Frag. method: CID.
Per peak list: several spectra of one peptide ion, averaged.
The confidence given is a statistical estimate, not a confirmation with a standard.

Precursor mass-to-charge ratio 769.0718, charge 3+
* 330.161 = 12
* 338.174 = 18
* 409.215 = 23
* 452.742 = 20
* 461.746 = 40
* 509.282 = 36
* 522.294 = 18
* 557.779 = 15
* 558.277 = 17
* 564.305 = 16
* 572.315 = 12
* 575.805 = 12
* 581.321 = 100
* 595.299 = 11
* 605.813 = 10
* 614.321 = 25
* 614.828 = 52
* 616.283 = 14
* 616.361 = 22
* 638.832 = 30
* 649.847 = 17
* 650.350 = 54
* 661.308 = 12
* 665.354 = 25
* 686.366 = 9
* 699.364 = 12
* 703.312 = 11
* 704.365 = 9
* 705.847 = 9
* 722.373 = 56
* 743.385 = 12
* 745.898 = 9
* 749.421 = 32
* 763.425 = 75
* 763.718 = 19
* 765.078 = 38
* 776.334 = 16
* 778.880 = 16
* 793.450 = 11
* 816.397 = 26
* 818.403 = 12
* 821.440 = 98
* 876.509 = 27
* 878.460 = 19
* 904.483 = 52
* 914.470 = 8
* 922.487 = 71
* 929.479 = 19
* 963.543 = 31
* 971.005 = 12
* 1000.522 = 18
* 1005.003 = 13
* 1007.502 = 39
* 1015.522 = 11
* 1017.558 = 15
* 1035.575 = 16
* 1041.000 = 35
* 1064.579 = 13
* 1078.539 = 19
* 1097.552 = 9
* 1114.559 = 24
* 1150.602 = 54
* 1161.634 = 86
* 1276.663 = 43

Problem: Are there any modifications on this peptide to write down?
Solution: No.

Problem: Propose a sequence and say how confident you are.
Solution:
1. SFSHMLILANLAEEVQIAYR - 0.99

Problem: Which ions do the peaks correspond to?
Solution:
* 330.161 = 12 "?"
* 338.174 = 18 "y2"
* 409.215 = 23 "y3"
* 452.742 = 20 "?"
* 461.746 = 40 "?"
* 509.282 = 36 "?"
* 522.294 = 18 "y4"
* 557.779 = 15 "b10^2"
* 558.277 = 17 "b10^2 isotope"
* 564.305 = 16 "?"
* 572.315 = 12 "?"
* 575.805 = 12 "?"
* 581.321 = 100 "?"
* 595.299 = 11 "?"
* 605.813 = 10 "b11-NH3^2"
* 614.321 = 25 "b11^2"
* 614.828 = 52 "?"
* 616.283 = 14 "?"
* 616.361 = 22 "?"
* 638.832 = 30 "?"
* 649.847 = 17 "b12^2"
* 650.350 = 54 "y5"
* 661.308 = 12 "?"
* 665.354 = 25 "?"
* 686.366 = 9 "?"
* 699.364 = 12 "?"
* 703.312 = 11 "b6"
* 704.365 = 9 "?"
* 705.847 = 9 "b13-NH3^2"
* 722.373 = 56 "?"
* 743.385 = 12 "?"
* 745.898 = 9 "?"
* 749.421 = 32 "y6"
* 763.425 = 75 "?"
* 763.718 = 19 "?"
* 765.078 = 38 "?"
* 776.334 = 16 "?"
* 778.880 = 16 "b14^2"
* 793.450 = 11 "?"
* 816.397 = 26 "b7"
* 818.403 = 12 "?"
* 821.440 = 98 "?"
* 876.509 = 27 "?"
* 878.460 = 19 "y7"
* 904.483 = 52 "?"
* 914.470 = 8 "?"
* 922.487 = 71 "?"
* 929.479 = 19 "b8"
* 963.543 = 31 "?"
* 971.005 = 12 "?"
* 1000.522 = 18 "b9"
* 1005.003 = 13 "?"
* 1007.502 = 39 "y8"
* 1015.522 = 11 "?"
* 1017.558 = 15 "?"
* 1035.575 = 16 "?"
* 1041.000 = 35 "?"
* 1064.579 = 13 "?"
* 1078.539 = 19 "y9"
* 1097.552 = 9 "?"
* 1114.559 = 24 "b10"
* 1150.602 = 54 "?"
* 1161.634 = 86 "?"
* 1276.663 = 43 "?"

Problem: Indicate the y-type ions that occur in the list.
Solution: y2, y3, y4, y5, y6, y7, y8 and y9.